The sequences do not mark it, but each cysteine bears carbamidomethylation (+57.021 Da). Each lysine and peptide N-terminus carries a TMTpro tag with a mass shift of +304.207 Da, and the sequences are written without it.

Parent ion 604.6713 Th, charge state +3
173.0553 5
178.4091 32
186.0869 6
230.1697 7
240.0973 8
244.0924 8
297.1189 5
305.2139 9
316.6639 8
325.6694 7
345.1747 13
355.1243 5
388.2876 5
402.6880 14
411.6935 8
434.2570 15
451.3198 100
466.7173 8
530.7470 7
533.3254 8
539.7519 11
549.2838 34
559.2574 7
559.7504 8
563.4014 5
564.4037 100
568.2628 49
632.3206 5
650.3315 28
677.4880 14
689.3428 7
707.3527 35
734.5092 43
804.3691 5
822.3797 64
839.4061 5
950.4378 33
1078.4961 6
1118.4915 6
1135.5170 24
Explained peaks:
- 451.3198: y1 +K
- 564.4037: y2 +L
- 677.4880: y3 +L
- 734.5092: y4 +G
- 434.2570: b1 +E
- 549.2838: b2 +D
- 650.3315: b3 +T
- 707.3527: b4 +G
- 822.3797: b5 +D
- 950.4378: b6 +Q
- 1078.4961: b7 +Q
- 1135.5170: b8 +G
- 632.3206: b3-H2O
- 689.3428: b4-H2O
- 804.3691: b5-H2O
- 1118.4915: b8-NH3
- 173.0553: int GD
- 186.0869: int QG
- 244.0924: int DQ
- 305.2139: tag ion
Leading candidate: EDTGDQQGLLK - 0.99
Molecular formula: C65[13C]14H132N16[15N]4O27 | Precursor error: -0.1 ppm | Explained intensity: 71% | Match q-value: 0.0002 | Protein match: Chromatin assembly factor 1 subunit A (CHAF1A, Q13111) | Residues: 152-162 | Protein's organism: Homo sapiens | Order not fixed by the main ion series: none

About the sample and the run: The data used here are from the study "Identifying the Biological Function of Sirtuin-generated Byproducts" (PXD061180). The analysed material came from Homo sapiens. The protease here was trypsin. MS2 spectra: HCD, acquired on Orbitrap Fusion Lumos.